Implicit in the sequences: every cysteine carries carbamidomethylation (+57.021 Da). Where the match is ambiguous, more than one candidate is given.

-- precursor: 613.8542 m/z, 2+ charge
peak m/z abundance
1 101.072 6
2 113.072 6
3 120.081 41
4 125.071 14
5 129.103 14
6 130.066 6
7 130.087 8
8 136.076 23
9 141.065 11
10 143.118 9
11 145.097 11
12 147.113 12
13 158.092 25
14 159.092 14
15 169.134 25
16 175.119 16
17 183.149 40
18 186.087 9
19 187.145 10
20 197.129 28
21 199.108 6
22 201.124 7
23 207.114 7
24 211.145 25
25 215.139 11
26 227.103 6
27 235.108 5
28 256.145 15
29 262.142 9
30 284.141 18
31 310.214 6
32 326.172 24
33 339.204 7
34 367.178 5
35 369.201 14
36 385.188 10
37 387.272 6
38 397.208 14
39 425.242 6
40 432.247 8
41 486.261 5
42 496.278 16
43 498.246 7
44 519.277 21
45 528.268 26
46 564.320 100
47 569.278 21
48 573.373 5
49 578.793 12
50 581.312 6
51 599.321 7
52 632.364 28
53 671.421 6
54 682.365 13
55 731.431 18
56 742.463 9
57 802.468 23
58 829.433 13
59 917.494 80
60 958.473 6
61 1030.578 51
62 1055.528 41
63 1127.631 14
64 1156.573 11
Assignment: VPLDAVLSGLDK 99%
PTMs: none; Formula: C55H95N13O18; Monoisotopic mass: 1225.6918 Da; Intensity explained: 54%; Backbone bonds with an ion: 10 of 11; Protein: Methyltransferase like 25B (RRNAD1, H9KYV4); Species: Gallus gallus; Precursor neutral mass: 1225.694 Da; Residues whose order the peaks leave open: G9-L10
Fragment annotation: y1 = 147.113, y2 = 262.142, y4 = 432.247, y5 = 519.277, y6 = 632.364, y7 = 731.431, y8 = 802.468, y9 = 917.494, y10 = 1030.578, y11 = 1127.631, y11^2 = 564.320, b2 = 197.129, b3 = 310.214, b4 = 425.242, b5 = 496.278, y1-18 = 129.103, y1-17 = 130.087, a2 = 169.134, int(PL-28) = 183.149, int(LS) = 201.124, int(PL) = 211.145, int(PLD) = 326.172, int(PLDA) = 397.208

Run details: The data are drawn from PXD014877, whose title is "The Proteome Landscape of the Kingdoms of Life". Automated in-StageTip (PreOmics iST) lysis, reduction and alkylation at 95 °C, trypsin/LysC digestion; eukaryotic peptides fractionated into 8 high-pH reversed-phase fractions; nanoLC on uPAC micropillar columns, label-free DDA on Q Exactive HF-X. Recorded for this sample: organism: Gallus gallus; fraction: high-pH fraction 7. The digest was prepared with trypsin. MS/MS fragmentation: HCD.